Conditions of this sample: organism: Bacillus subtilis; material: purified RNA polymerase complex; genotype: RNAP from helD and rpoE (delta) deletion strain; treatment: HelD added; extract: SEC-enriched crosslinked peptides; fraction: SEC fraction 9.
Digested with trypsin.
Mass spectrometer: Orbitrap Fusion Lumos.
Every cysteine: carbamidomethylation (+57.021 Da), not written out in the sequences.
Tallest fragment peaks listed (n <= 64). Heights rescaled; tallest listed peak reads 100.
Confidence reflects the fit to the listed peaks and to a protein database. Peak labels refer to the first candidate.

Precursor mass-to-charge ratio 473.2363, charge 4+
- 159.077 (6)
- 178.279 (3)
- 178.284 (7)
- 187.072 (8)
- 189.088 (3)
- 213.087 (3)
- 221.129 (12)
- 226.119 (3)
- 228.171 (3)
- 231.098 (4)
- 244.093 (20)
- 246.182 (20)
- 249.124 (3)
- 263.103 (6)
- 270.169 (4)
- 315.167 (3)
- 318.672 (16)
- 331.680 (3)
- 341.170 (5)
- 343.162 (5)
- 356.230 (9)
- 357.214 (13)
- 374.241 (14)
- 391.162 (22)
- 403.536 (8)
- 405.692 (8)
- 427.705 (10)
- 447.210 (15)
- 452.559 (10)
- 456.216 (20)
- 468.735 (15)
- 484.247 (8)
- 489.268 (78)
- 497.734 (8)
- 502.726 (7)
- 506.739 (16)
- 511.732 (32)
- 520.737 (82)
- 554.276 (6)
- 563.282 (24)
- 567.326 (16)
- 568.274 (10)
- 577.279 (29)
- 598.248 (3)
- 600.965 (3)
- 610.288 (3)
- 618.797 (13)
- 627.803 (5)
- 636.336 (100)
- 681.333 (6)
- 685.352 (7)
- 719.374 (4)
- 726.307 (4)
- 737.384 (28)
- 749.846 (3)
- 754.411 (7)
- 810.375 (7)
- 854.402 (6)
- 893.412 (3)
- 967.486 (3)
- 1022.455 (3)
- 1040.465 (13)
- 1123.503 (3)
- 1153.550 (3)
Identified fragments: 246.18 [y_2 +VK] | 374.24 [y_3 +Q] | 489.27 [y_4 +D] | 636.34 [y_5 +F] | 318.67 [y_5++] | 737.38 [y_6 +T] | 187.07 [b_2 +AD] | 315.17 [b_3 +K] | 681.33 [b_6 +QTH] | 341.17 [b_6++] | 810.38 [b_7 +E] | 405.69 [b_7++] | 456.22 [b_8++ +T] | 1040.47 [b_9 +E] | 520.74 [b_9++] | 1153.55 [b_10 +L] | 577.28 [b_10++] | 627.80 [b_11++ +T] | 228.17 [y_2-H2O] | 356.23 [y_3-H2O] | 357.21 [y_3-NH3] | 719.37 [y_6-H2O] | 893.41 [b_8-H2O] | 447.21 [b_8-H2O++] | 1022.46 [b_9-H2O] | 511.73 [b_9-H2O++] | 568.27 [b_10-H2O++] | 618.80 [b_11-H2O++] | 749.85 [b_13-H2O++] | 159.08 [a_2] | 468.74 [precursor-H2O++++] | 213.09 [ET-H2O internal] | 221.13 [TF-CO internal] | 231.10 [ET internal] | 244.09 [DQ internal] | 249.12 [TF internal] | 263.10 [FD internal] | 343.16 [DQV internal] | 391.16 [FDQ internal]
Top hit: ADKQTHETELTFDQVK
Est. probability: 99%
Other possibilities: -
Modifications: none | Precursor mass error: -0.3 ppm | Bonds covered: 11 of 15 | Observed mass: 1888.916 Da | Order not fixed by the main ion series: A1-D2, Q4-H6, V15-K16